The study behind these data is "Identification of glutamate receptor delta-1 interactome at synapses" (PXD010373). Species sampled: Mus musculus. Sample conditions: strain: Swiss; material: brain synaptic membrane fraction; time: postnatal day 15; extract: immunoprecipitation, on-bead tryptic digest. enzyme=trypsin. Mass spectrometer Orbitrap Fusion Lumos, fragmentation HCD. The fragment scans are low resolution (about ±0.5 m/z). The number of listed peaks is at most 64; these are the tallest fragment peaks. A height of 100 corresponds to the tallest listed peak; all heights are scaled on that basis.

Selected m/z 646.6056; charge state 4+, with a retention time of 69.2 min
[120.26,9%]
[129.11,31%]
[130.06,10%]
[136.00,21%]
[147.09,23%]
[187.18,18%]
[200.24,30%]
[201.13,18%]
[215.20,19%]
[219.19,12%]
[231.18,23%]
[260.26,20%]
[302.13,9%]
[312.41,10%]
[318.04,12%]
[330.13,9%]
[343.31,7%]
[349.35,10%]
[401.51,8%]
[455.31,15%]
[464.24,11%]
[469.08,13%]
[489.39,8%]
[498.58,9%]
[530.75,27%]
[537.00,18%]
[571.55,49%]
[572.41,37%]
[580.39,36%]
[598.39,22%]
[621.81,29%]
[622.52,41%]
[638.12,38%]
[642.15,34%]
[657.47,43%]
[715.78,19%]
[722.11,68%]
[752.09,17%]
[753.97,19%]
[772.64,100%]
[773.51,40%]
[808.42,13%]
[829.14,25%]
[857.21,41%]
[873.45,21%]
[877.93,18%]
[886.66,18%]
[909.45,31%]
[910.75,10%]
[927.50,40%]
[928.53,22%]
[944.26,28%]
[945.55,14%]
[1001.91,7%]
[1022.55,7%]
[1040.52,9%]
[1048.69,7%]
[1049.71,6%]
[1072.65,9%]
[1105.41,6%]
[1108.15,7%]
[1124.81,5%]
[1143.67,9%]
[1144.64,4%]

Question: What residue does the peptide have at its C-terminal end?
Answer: Lysine, K.

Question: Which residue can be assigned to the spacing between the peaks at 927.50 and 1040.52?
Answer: Observed 113.02, residue mass 113.08, matched to leucine or isoleucine (L/I).

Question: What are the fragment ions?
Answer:
772.64: y15++
722.11: y14++
571.55: b10++
657.47: y13++
927.50: b8
580.39: b5-H2O
642.15: prec-H2O++++
129.11: y1-H2O
909.45: b8-H2O
200.24: b3++
621.81: y12++
944.26: y18++
829.14: y16++
147.09: y1
928.53: b8 M+1
598.39: b5
873.45: y8
260.26: y2
215.20: a2
537.00: y10++
886.66: y17++
464.24: b8++
349.35: b6++
1040.52: b9
1072.65: y10
1143.67: y11
1022.55: b9-H2O
1048.69: y20-H2O++
1144.64: y11 M+1

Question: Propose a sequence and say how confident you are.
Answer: ELRAQVDDLTEAVAAKDSQLAVLK, probability 0.99

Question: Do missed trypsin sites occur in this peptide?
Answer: missed=2; after R3 and K16.

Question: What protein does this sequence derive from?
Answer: Golgin subfamily A member 5 (Golga5, Q9QYE6), residues 280 to 303.